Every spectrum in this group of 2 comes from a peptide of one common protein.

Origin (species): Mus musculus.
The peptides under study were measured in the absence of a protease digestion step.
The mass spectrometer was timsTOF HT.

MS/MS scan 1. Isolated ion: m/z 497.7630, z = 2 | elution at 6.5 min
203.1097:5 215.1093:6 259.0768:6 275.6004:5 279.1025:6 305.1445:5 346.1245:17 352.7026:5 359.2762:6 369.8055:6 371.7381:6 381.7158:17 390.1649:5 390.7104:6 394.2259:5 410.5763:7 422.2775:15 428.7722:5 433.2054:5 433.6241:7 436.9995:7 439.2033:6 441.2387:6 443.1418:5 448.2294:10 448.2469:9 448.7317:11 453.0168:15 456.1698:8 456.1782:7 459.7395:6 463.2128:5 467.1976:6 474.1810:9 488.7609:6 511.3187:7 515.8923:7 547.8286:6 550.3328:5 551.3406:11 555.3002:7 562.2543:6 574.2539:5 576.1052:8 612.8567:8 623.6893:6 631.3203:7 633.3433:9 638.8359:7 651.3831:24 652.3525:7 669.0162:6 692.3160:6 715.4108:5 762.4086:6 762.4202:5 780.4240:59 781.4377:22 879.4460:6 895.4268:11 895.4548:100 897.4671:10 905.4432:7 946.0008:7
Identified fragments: 346.1245 int DET, 381.7158 y6-H2O^2, 390.7104 y6^2, 422.2775 y3, 448.2294 y7^2, 448.7317 y7^2 iso1, 474.1810 int DETQ, 488.7609 precursor-H2O^2, 550.3328 y4, 651.3831 y5, 762.4202 y6-H2O, 780.4240 y6, 895.4548 y7
Best hit: VDETQFKK
How sure: 99%

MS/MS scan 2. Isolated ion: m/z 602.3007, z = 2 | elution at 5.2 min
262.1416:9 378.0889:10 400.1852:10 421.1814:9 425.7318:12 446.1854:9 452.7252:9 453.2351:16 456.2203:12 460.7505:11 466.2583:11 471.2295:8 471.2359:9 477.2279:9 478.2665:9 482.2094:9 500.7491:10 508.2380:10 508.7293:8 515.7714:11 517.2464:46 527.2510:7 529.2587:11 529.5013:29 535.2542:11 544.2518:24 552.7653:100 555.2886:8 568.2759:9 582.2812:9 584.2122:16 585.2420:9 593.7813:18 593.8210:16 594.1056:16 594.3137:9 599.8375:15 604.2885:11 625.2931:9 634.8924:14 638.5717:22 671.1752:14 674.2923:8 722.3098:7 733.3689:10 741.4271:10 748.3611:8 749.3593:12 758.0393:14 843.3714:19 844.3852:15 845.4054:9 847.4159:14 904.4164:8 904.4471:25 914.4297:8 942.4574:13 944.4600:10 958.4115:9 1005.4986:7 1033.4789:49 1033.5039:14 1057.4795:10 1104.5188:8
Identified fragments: 262.1416 y2, 452.7252 y8^2, 508.2380 y9-H2O^2, 508.7293 y9-NH3^2, 517.2464 y9^2, 544.2518 y10-NH3^2, 552.7653 y10^2, 582.2812 b6-NH3, 593.7813 precursor-NH3^2, 733.3689 y6, 843.3714 b8, 847.4159 y7, 904.4471 y8, 942.4574 b9, 1033.4789 y9, 1057.4795 b10, 1104.5188 y10
Best hit: VAEGNKEDVDK
How sure: 99%

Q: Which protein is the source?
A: Aldehyde dehydrogenase, mitochondrial (Aldh2, P47738).

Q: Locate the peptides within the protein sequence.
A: VAEGNKEDVDK (70-80), VDETQFKK (364-371).

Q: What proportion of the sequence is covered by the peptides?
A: Coverage: 19 of 519 residues, 4%.